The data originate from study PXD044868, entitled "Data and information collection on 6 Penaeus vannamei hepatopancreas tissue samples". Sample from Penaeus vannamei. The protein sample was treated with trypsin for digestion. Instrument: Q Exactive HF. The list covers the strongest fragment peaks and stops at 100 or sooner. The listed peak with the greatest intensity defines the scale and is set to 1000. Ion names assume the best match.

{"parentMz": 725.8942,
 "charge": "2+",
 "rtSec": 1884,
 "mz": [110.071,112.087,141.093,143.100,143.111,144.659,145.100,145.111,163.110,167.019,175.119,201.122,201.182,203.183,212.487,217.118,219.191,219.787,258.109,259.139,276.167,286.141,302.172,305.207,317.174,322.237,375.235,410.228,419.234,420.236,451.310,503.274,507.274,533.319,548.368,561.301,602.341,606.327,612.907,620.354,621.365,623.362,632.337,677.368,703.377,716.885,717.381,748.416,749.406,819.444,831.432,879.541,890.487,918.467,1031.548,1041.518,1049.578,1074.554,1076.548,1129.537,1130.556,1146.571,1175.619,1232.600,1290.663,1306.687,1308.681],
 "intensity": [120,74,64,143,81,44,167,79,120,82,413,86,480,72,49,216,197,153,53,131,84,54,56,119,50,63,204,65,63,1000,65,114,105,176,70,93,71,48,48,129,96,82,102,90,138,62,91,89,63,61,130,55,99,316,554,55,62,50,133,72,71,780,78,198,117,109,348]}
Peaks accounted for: 175.12 is y1+ +R, 276.17 is y2+ +T, 375.24 is y3+ +V, 561.30 is y5+ +GE, 632.34 is y6+ +A, 703.38 is y7+ +A, 831.43 is y8+ +Q, 918.47 is y9+ +S, 1031.55 is y10+ +L, 420.24 is b1+ +[iTRAQ8plex]-D, 533.32 is b2+ +L, 620.35 is b3+ +S, 748.42 is b4+ +Q, 819.44 is b5+ +A, 890.49 is b6+ +A, 1076.55 is b8+ +GE, 1175.62 is b9+ +V, 259.14 is y2-NH3+, 507.27 is y10-H2O++, 602.34 is b3-H2O+, 716.89 is prec-H2O++, 717.38 is prec-NH3++, 201.12 is internal LS, 258.11 is internal AGE, 286.14 is internal GEV, 112.09 is immonium R-NH3
Best match: [iTRAQ8plex]-DLSQAAGEVTR, probability 0.99
Monoisotopic mass: 1449.7730 Da | Mass error: +0.6 ppm | Intensity explained: 47% | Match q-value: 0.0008 | Source protein: Talin-1 (C7M84_017128, A0A423SL60) | Protein's organism: Penaeus vannamei | Order taken from the database: G7-E8